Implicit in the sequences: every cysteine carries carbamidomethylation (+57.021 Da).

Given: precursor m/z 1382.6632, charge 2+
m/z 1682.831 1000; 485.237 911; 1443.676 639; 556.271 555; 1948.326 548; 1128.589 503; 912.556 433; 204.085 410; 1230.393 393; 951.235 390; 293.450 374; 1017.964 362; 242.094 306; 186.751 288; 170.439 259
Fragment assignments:
485.237 → b(6)
556.271 → b(7)
1128.589 → y(10)
1443.676 → y(13)
1682.831 → y(16)
Best candidate: AAEAAAAPAESAAPAAGEEPSKEEGEPKK - 60%
Measured neutral mass: 2763.312 Da

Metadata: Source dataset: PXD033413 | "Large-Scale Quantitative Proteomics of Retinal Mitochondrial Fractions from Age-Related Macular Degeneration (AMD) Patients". organism=Homo sapiens. Sample conditions: material: retinal pigment epithelium, organelle-enriched fraction; clinical group: early AMD (Minnesota Grading System stage 2). Protease: trypsin. The experiment used Orbitrap Fusion Lumos as its mass spectrometer.